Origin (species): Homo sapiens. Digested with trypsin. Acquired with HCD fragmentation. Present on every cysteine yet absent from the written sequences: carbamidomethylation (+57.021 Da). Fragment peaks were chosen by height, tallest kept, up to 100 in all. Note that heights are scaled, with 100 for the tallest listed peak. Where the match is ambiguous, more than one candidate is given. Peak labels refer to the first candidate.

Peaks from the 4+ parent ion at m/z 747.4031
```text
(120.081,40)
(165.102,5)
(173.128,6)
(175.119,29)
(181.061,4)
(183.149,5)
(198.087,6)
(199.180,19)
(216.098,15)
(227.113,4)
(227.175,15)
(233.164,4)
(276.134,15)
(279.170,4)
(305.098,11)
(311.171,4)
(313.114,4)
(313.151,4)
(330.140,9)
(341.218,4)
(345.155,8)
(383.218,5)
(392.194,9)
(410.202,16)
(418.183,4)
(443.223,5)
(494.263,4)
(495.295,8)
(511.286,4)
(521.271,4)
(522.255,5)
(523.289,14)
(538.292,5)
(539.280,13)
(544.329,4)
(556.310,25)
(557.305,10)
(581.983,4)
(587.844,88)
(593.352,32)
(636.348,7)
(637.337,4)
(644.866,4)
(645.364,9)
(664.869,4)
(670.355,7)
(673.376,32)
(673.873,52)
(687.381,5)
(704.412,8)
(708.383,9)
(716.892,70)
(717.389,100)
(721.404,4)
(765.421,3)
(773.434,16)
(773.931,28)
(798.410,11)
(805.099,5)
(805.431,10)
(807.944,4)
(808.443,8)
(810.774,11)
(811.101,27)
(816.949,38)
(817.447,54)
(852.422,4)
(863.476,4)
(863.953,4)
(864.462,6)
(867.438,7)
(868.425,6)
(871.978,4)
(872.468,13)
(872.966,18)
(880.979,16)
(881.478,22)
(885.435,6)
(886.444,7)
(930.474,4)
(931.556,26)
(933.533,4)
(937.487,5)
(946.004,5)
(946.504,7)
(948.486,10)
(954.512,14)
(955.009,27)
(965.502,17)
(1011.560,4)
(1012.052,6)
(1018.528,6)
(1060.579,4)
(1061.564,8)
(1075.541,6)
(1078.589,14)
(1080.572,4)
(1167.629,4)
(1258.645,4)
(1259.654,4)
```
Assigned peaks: 175.119 [y1+ +R] | 383.218 [y3+ +AH] | 593.352 [y5+ +PL] | 721.404 [y6+ +Q] | 931.556 [y8+ +PL] | 544.329 [y9++ +R] | 587.844 [y10++ +S] | 644.866 [y11++ +N] | 673.376 [y12++ +G] | 716.892 [y13++ +S] | 773.434 [y14++ +L] | 816.949 [y15++ +S] | 881.478 [y16++ +Q(deam)] | 955.009 [y17++ +F] | 717.389 [y19+++ +QI] | 1167.629 [y21++ +PS] | 811.101 [y22+++ +P] | 227.175 [b2+ +LL] | 556.310 [b5+ +SQN] | 965.502 [b9+] | 1078.589 [b10+ +I] | 636.348 [y11-NH3++] | 664.869 [y12-NH3++] | 708.383 [y13-NH3++] | 807.944 [y15-H2O++] | 808.443 [y15-NH3++] | 872.468 [y16-H2O++] | 872.966 [y16-NH3++] | 946.004 [y17-H2O++] | 539.280 [b5-NH3+] | 948.486 [b9-NH3+] | 1060.579 [b10-H2O+] | 1061.564 [b10-NH3+] | 199.180 [a2+] | 198.087 [SQ-H2O internal] | 216.098 [SQ internal] | 313.151 [PSQ internal] | 330.140 [SQN internal] | 410.202 [PPSQ internal] | 443.223 [LSQN internal] | 523.289 [PPSQI internal] | 670.355 [PPSQIF internal] | 120.081 [immonium F] | 673.873 [y12++ iso1] | 773.931 [y14++ iso1] | 817.447 [y15++ iso1] | 946.504 [y17-H2O++ iso1]
Matches:
- LLSQNPPSQIFQ(deam)SLSGNSRPLQPLAHR - 65%
- LLSQNPPSQIFQSLSGN(deam)SRPLQPLAHR - 20%
- LLSQNPPSQIFQSLSGNSRPLQPLAHR as its M+1 isotope - 10%
Protein match: Carbonic anhydrase-related protein 11 (CA11, O75493); Location: 271-297; Measured neutral mass: 2985.583 Da